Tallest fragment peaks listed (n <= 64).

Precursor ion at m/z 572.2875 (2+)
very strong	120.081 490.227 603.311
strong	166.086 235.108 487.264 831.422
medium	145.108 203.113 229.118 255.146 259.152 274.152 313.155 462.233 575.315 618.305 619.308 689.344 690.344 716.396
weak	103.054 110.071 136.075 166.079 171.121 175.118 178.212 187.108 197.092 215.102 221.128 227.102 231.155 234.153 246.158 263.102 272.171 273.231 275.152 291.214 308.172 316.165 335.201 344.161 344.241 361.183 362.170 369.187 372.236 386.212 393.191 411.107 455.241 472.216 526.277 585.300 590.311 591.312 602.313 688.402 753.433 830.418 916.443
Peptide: [iTRAQ4plex]-ESEIIDFF
Confidence in the match: 99%
Other contenders: none in contention
Calculated monoisotopic mass: 1142.5617 Da; Mass error: -1.1 ppm; Matched intensity: 67%; Order not shown by the fragments: none
Peaks accounted for:
| m/z | ion |
|---|---|
| 120.081 | F immonium |
| 145.108 | tag ion |
| 166.086 | y1 |
| 229.118 | internal ID |
| 235.108 | internal DF-CO |
| 246.158 | a1 |
| 263.102 | internal DF |
| 274.152 | b1 |
| 313.155 | y2 |
| 361.183 | b2 |
| 462.233 | a3 |
| 472.216 | b3-H2O |
| 490.227 | b3 |
| 575.315 | a4 |
| 585.300 | b4-H2O |
| 603.311 | b4 |
| 688.402 | a5 |
| 716.396 | b5 |
| 831.422 | b6 |

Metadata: Taxon: Mus musculus. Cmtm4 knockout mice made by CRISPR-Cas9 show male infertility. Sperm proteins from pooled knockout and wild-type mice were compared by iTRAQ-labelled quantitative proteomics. Sample conditions: material: sperm; itraq mix: Cmtm4 knockout and wild type. The proteins underwent trypsin digestion. Mass spectrometer used: Q Exactive.